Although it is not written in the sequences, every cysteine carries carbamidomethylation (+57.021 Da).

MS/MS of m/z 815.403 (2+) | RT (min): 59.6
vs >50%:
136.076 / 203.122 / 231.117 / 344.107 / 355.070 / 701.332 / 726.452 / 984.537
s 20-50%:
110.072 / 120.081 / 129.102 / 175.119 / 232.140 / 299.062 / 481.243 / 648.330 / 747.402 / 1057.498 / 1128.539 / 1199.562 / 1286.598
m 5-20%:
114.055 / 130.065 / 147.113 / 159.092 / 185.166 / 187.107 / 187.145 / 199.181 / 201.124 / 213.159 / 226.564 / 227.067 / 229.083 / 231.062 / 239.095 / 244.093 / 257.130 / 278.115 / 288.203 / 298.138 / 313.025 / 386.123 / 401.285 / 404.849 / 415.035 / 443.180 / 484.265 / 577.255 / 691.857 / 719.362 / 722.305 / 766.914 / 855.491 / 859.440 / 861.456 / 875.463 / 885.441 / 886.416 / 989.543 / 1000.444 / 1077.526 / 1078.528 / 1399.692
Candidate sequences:
#1 MVLSAAGDALGYYNGK [confident, 99%]
Explained intensity: 36% | Backbone bonds with an ion: 9 of 15 | From protein: ADP-ribosylhydrolase ARH1 (ADPRH, P54922) | Position in protein: 8-23 | Taxon: Homo sapiens | Measured neutral mass: 1628.791 Da
Identified fragments:
- 129.102: y1-H2O
- 136.076: immonium Y
- 147.113: y1
- 187.107: y2-NH3
- 203.122: a2
- 231.117: b2
- 244.093: int. AGD
- 481.243: y4
- 484.265: b5-H2O
- 701.332: y6
- 885.441: y8
- 1057.498: y10
- 1128.539: y11
- 1199.562: y12
- 1286.598: y13
- 1399.692: y14

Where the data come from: organism=Homo sapiens. Fragmentation was done with HCD.